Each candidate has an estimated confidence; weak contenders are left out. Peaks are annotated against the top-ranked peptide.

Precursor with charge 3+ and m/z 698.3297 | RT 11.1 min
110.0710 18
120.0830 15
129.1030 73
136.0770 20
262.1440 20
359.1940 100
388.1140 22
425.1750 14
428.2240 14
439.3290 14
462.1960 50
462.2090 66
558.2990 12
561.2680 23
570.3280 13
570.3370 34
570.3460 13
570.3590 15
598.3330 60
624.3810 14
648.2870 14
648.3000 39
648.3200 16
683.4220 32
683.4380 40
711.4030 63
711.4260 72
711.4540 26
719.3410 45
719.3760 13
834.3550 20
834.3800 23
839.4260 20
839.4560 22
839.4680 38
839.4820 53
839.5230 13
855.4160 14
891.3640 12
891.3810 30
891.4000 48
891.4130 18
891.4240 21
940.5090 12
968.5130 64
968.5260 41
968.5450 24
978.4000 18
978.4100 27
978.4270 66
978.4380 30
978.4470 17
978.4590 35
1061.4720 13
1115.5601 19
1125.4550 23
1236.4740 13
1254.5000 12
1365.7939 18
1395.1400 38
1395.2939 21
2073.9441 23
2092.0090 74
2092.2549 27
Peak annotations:
y2 +DK: 262.1440
y3 +P: 359.1940
y4 +C: 462.1960
y5 +V: 561.2680
y6 +S: 648.3000
y7 +A: 719.3410
y8 +D: 834.3550
y9 +G: 891.3810
y10 +S: 978.4270
y11 +M[+15.9949]: 1125.4550
y12 +E: 1254.5000
b4: 428.2240
b6 +GL: 598.3330
b7 +I: 711.4260
b8 +Q: 839.4680
b9 +E: 968.5130
b10 +M[+15.9949]: 1115.5601
y1-H2O: 129.1030
y12-H2O: 1236.4740
a6: 570.3370
a7: 683.4220
internal PSRGLI: 624.3810
Suggested sequence: SPSRGLIQEM[+15.9949]SGDASVCPDK, almost certain
Molecular formula: C84H141N25O33S2
Bond coverage: 14 of 19
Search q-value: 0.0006
Species: Homo sapiens

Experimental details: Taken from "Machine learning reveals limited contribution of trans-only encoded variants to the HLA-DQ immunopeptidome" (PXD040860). The sample was prepared from Homo sapiens. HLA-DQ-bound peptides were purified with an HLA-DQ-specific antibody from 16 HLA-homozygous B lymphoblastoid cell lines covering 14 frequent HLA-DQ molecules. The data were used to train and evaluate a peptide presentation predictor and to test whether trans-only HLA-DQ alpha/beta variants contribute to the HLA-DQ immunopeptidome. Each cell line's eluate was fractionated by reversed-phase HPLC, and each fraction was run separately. Conditions of this sample: run type: fraction series; strain: IHW09090; material: HLA-homozygous B lymphoblastoid cells; medium: RPMI with 15% fetal bovine serum and sodium pyruvate; extract: HLA-DQ-bound peptides (SPVL3 antibody affinity eluate); fraction: RP-HPLC fraction 22. The peptides under study were measured in the absence of a protease digestion step. Instrument of acquisition: TripleTOF 5600.